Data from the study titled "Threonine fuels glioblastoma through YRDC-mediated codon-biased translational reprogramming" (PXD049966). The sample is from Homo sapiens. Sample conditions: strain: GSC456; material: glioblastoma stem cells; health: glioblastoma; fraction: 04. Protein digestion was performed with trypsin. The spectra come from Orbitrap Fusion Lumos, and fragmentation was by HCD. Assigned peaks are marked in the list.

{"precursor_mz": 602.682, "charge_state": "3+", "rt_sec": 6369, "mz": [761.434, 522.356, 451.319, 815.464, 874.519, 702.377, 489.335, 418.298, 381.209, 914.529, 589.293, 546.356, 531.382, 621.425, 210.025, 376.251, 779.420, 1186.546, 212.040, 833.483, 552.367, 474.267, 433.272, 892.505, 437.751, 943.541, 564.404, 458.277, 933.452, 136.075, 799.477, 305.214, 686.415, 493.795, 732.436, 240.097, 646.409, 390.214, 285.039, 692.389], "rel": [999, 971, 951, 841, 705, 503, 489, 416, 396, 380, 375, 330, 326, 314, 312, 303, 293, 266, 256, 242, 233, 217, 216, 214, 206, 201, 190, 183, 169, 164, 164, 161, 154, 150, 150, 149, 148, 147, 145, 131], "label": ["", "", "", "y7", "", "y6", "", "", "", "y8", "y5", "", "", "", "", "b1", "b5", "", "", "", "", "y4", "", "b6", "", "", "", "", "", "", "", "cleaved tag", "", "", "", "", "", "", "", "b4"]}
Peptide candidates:
- (tmtpro)-ATSQSLVILDELGR	0.99
Modified residues: a TMTpro tag on the N-terminus
Chemical formula: C72[13C]7H137N19[15N]2O26
Monoisotopic mass: 1805.0219 Da
Cleavages seen: 8 of 13